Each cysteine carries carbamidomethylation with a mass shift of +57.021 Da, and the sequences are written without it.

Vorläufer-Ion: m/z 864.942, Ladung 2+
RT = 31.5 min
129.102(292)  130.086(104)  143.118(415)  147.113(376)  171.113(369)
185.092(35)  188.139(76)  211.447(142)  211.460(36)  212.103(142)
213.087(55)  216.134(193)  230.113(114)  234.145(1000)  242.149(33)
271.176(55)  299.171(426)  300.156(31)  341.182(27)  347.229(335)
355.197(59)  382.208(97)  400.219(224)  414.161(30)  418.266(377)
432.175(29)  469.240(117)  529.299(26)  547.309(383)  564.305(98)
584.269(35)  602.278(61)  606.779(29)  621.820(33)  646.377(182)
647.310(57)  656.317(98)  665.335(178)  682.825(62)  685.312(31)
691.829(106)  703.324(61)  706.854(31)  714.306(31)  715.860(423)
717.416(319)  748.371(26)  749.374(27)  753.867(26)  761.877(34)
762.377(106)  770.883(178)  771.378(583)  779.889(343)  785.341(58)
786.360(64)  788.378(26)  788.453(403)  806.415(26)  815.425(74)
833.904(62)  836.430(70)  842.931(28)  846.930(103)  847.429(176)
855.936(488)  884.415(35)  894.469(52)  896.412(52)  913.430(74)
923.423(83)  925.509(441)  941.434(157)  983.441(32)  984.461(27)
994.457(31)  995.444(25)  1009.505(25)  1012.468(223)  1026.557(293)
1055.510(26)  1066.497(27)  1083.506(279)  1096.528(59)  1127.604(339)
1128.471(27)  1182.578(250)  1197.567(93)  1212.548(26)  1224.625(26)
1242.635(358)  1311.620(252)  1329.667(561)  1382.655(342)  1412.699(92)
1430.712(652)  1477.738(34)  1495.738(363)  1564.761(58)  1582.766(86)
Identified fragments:
- y1 +K, 147.11
- y2 +S, 234.15
- y3 +L, 347.23
- y4 +A, 418.27
- y5 +E, 547.31
- y6 +V, 646.38
- y7 +A, 717.42
- y8 +A, 788.45
- y9 +H, 925.51
- y10 +T, 1026.56
- y11 +T, 1127.60
- y11(2+), 564.31
- y12 +D, 1242.64
- y12(2+), 621.82
- y13 +S, 1329.67
- y13(2+), 665.34
- y14 +T, 1430.71
- y14(2+), 715.86
- y15(2+) +Q, 779.89
- y16(2+) +L, 836.43
- b2 +GL, 171.11
- b3 +Q, 299.17
- b4 +T, 400.22
- b6 +SD, 602.28
- b7 +T, 703.32
- b9 +TH, 941.43
- b10 +A, 1012.47
- b11 +A, 1083.51
- b12 +V, 1182.58
- b13 +E, 1311.62
- b13(2+), 656.32
- b14 +A, 1382.66
- b14(2+), 691.83
- b15 +L, 1495.74
- b15(2+), 748.37
- b16 +S, 1582.77
- y1-H2O, 129.10
- y1-NH3, 130.09
- y2-H2O, 216.13
- y5-H2O, 529.30
- y12-H2O, 1224.63
- y14-H2O, 1412.70
- y14-H2O(2+), 706.85
- y15-H2O(2+), 770.88
- y15-NH3(2+), 771.38
- b4-H2O, 382.21
- b5-H2O, 469.24
- b6-H2O, 584.27
- b7-H2O, 685.31
- b8-H2O, 786.36
- b9-H2O, 923.42
- b10-H2O, 994.46
- b10-NH3, 995.44
- b13-H2O(2+), 647.31
- b14-H2O(2+), 682.83
- b15-H2O, 1477.74
- b16-H2O, 1564.76
- a2, 143.12
- a3, 271.18
- a11, 1055.51
- prec-H2O(2+), 855.94
- internal QT-H2O, 212.10
- internal QT, 230.11
- internal LQ, 242.15
- internal AVE, 300.16
- internal QTSD, 432.18
Plausible peptides:
* GLQTSDTTHAAVEALSK (99%)
Formula: C72H121N21O28; Protein: 3-Hydroxyacyl-CoA dehydrogenase (paaH1, Q0KEY8); Protein's organism: Cupriavidus necator; Neutral mass: 1727.869 Da; Order not fixed by the main ion series: none

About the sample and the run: Sample from Cupriavidus necator H16. The study asks how the chemolithoautotroph Cupriavidus necator H16 allocates its proteome across growth conditions. Cells were grown in chemostats limited by fructose, formate, succinate or ammonium, with the dilution (growth) rate raised stepwise from 0.05 to 0.25 per hour. Steady-state proteomes were quantified label-free and used to constrain a resource balance analysis model. Experimental condition: strain: H16 (DSM 428); genome: GCA_000009285.2; material: whole cells; setting: chemostat steady state; medium: minimal medium, ammonium limitation (fructose carbon source); dilution rate: 0.25 per hour. The protein sample was treated with trypsin for digestion. Setup: Q Exactive HF, HCD.